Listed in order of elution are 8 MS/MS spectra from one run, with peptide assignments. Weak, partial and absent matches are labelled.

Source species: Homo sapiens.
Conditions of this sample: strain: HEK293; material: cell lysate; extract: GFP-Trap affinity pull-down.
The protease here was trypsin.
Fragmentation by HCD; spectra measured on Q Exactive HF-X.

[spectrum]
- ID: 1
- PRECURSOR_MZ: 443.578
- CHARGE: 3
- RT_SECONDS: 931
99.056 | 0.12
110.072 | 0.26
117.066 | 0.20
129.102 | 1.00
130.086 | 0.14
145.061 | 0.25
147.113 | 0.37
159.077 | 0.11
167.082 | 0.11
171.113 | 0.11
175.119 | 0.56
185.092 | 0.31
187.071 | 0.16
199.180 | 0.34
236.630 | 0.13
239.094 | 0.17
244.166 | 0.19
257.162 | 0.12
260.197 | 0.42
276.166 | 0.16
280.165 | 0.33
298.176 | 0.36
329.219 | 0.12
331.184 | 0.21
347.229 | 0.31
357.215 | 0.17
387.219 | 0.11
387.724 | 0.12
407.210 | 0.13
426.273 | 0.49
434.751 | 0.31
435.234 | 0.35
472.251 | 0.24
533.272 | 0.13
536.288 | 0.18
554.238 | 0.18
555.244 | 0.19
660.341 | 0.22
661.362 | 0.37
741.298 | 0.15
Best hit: KEKTPATTPEAR (confidence 90%)
Modifications: none
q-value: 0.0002
Protein's organism: Homo sapiens
Observed mass: 1327.712 Da
Order not fixed by the main ion series: K1-E2, K3-T8, P9-A11
Peak assignments:
| m/z | ion |
|---|---|
| 175.12 | y1 |
| 236.63 | y4++ |
| 472.25 | y4 |
| 533.27 | b10-H2O++ |
| 536.29 | y10++ |

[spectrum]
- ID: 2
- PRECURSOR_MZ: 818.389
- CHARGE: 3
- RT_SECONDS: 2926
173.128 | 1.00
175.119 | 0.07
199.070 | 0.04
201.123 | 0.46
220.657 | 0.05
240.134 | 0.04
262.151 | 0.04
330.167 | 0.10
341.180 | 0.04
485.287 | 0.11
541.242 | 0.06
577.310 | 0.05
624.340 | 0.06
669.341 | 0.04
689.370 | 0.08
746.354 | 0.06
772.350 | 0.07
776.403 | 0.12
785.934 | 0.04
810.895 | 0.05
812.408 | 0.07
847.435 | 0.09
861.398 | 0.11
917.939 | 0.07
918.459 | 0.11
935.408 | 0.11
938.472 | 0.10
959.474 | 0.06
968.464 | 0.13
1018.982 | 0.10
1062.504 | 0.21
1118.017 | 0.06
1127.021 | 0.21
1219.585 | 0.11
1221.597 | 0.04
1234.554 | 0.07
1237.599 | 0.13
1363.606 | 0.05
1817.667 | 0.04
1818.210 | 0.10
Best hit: SLESTTLTEKEGEIYCKGCYAK (confidence 99%)
Modifications: none
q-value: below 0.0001
Protein's organism: Homo sapiens
Observed mass: 2452.145 Da
Order not fixed by the main ion series: S1-L2, T8-E9, G12-I14, G18-K22
Peak assignments:
| m/z | ion |
|---|---|
| 173.13 | a2 |
| 201.12 | b2 |
| 330.17 | b3 |
| 541.24 | y5 |
| 669.34 | y6 |
| 746.35 | y13++ |
| 772.35 | y7 |
| 861.40 | y15++ |
| 917.94 | y16++ |
| 935.41 | y8 |
| 959.47 | y17-H2O++ |
| 968.46 | y17++ |
| 1018.98 | y18++ |
| 1062.50 | y19++ |
| 1118.02 | y20-H2O++ |
| 1127.02 | y20++ |
| 1219.59 | b11 |
| 1234.55 | y11 |
| 1363.61 | y12 |

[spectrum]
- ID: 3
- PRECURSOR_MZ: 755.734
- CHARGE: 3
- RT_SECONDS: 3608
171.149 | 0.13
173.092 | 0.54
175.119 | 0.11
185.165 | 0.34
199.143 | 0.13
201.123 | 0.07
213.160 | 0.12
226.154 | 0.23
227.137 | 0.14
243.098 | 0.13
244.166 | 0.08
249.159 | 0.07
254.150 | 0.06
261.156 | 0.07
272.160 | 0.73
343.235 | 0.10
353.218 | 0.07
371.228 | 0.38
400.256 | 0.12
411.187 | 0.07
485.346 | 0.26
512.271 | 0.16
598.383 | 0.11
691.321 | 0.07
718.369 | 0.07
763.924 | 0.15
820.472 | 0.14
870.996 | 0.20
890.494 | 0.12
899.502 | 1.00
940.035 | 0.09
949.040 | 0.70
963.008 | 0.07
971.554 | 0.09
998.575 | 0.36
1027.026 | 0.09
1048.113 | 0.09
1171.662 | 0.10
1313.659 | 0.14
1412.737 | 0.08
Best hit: LVEALCAEHQINLIKVDDNK (confidence 60%); anything else (confidence 40%)
Observed mass: 2264.180 Da
Peak assignments:
| m/z | ion |
|---|---|
| 185.17 | a2 |
| 213.16 | b2 |
| 261.16 | y2 |
| 718.37 | y6 |
| 1027.03 | y18++ |
| 1171.66 | y10 |

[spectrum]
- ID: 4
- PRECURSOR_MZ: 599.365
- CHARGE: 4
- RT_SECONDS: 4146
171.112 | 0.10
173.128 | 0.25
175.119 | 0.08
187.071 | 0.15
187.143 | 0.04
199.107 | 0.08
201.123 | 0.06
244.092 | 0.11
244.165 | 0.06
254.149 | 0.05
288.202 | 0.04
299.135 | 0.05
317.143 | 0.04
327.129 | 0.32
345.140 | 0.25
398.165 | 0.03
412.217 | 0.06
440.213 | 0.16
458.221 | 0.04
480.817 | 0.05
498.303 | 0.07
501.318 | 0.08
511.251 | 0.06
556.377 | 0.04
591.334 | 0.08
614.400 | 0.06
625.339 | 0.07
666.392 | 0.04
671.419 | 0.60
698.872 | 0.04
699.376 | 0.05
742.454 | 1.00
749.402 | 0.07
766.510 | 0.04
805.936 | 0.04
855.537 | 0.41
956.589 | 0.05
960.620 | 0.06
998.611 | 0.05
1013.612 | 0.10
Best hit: SLPTPAVLLSPTKEPPPLLAKPK (confidence 90%)
Modifications: none
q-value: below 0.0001
Protein's organism: Homo sapiens
Observed mass: 2393.431 Da
Order not fixed by the main ion series: S1-L2, P3-T4, P5-V7, L8-E14, P17-L18, L19-K21, P22-K23
Peak assignments:
| m/z | ion |
|---|---|
| 173.13 | a2 |
| 201.12 | b2 |
| 244.17 | y2 |
| 480.82 | y9++ |
| 556.38 | y5 |
| 666.39 | b7 |
| 766.51 | y7 |
| 960.62 | y9 |
| 998.61 | y19++ |

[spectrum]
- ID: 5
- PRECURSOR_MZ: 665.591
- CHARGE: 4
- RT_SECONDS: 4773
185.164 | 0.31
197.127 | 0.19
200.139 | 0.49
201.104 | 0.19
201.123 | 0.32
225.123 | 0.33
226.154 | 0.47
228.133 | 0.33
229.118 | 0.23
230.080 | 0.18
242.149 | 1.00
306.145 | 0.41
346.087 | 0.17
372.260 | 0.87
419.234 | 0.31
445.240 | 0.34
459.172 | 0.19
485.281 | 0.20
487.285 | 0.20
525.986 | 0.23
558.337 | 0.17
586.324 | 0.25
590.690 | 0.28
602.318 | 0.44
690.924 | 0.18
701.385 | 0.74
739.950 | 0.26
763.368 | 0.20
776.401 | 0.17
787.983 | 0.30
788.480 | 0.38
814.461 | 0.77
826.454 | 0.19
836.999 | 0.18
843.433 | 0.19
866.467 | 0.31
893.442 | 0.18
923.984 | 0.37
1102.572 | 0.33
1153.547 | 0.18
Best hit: LQLDDDIDGETRDLFVIVDDPKK (confidence 90%)
Modifications: none
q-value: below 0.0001
Protein's organism: Homo sapiens
Observed mass: 2658.335 Da
Order not fixed by the main ion series: L1-Q2, L3-I7, G9-V16, P21-K23
Peak assignments:
| m/z | ion |
|---|---|
| 225.12 | b2-NH3 |
| 242.15 | b2 |
| 346.09 | int DDD |
| 372.26 | y3 |
| 459.17 | int LDDD |
| 487.29 | y4 |
| 602.32 | y5 |
| 701.39 | y6 |
| 814.46 | y7 |
| 866.47 | y15++ |
| 923.98 | y16++ |

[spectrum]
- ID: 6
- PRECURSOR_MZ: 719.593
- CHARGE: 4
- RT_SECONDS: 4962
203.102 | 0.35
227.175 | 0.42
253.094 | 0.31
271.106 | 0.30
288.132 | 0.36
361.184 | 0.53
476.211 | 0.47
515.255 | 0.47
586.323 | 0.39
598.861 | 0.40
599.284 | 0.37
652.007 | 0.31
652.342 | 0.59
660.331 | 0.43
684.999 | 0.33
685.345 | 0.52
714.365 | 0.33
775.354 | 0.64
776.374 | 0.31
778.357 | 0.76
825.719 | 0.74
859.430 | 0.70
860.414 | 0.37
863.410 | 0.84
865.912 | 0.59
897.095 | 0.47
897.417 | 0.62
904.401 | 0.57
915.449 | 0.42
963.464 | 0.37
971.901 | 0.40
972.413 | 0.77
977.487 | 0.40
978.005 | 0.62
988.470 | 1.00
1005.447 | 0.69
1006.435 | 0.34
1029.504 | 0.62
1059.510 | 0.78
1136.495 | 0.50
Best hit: WTLGFCDERLVPFDHAESTYGLYR (confidence 90%)
Modifications: none
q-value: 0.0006
Protein's organism: Homo sapiens
Observed mass: 2874.343 Da
Order not fixed by the main ion series: G4-D7, E8-V11, P12-H15, S18-R24
Peak assignments:
| m/z | ion |
|---|---|
| 288.13 | b2 |
| 685.00 | y17+++ |
| 778.36 | y13++ |
| 825.72 | y21+++ |
| 859.43 | y7 |
| 863.41 | y22+++ |
| 897.10 | y23+++ |
| 988.47 | y8 |
| 1059.51 | y9 |

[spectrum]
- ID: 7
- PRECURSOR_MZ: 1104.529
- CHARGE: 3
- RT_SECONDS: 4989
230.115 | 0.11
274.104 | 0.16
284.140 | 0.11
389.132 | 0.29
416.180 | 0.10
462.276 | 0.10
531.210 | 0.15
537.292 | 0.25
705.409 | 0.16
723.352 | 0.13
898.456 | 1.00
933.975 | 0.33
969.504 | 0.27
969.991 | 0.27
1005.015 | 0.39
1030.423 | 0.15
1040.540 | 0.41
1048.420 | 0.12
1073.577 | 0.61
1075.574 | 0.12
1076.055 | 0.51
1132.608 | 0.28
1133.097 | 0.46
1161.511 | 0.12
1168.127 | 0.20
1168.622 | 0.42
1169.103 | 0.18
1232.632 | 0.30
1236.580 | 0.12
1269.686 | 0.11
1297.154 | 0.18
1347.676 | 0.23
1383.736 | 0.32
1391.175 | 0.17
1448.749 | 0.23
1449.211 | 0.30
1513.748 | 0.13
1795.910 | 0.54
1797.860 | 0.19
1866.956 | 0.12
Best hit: AASGEDSTEEALAAAAAPWEGGPVPGVDRSPFAK (confidence 99%)
Modifications: none
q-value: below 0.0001
Protein's organism: Homo sapiens
Observed mass: 3310.565 Da
Order not fixed by the main ion series: A1-S3, G4-E5, P18-E20, P23-V24, P25-D28, R29-S30, P31-K34
Peak assignments:
| m/z | ion |
|---|---|
| 230.12 | b3 |
| 274.10 | int SGE |
| 284.14 | int PW |
| 389.13 | int SGED |
| 416.18 | b5 |
| 462.28 | y4 |
| 531.21 | b6 |
| 537.29 | y10++ |
| 705.41 | y6 |
| 898.46 | y17++ |
| 933.98 | y18++ |
| 969.50 | y19++ |
| 1005.02 | y20++ |
| 1040.54 | y21++ |
| 1048.42 | b11 |
| 1073.58 | y10 |
| 1076.06 | y22++ |
| 1132.61 | y23++ |
| 1161.51 | b12 |
| 1168.13 | y24++ |
| 1168.62 | y24++ M+1 |
| 1232.63 | y25++ |
| 1269.69 | y12 |
| 1297.15 | y26++ |
| 1347.68 | y27++ |
| 1383.74 | y14 |
| 1391.18 | y28++ |
| 1795.91 | y17 |
| 1866.96 | y18 |

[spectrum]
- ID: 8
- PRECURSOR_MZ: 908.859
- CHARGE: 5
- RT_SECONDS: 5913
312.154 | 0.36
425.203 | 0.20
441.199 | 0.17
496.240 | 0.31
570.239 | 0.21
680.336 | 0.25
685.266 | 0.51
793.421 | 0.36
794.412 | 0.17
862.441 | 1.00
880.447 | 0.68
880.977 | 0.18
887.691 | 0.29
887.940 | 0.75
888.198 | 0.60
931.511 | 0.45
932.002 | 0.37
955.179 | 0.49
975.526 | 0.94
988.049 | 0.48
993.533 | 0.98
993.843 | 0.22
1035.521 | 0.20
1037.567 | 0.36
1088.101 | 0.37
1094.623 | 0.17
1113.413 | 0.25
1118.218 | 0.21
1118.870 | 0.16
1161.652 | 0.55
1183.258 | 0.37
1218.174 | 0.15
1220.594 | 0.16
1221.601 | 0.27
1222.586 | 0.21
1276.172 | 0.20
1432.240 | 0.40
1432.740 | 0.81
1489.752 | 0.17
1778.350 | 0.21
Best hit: ISHLNDLSIPVDEEDPSEDIFTVLTAEEKQRLEELQLFK (confidence 90%)
Modifications: none
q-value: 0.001
Protein's organism: Homo sapiens
Observed mass: 4539.259 Da
Order not fixed by the main ion series: I1-D6, P10-E14, S17-D19, A26-K39
Peak assignments:
| m/z | ion |
|---|---|
| 312.15 | int PVD |
| 441.20 | int PVDE |
| 570.24 | int PVDEE |
| 680.34 | b6 |
| 685.27 | int PVDEED |
| 793.42 | b7 |
| 862.44 | b8-H2O |
| 880.45 | b8 |
| 880.98 | y14++ |
| 887.94 | b16++ |
| 931.51 | y15++ |
| 955.18 | y24+++ |
| 975.53 | b9-H2O |
| 988.05 | y16++ |
| 993.53 | b9 |
| 1037.57 | y17++ |
| 1088.10 | y18++ |
| 1161.65 | y19++ |
| 1183.26 | y30+++ |
| 1218.17 | y20++ |
| 1432.24 | y24++ |
| 1432.74 | y24++ M+1 |
| 1489.75 | y25++ |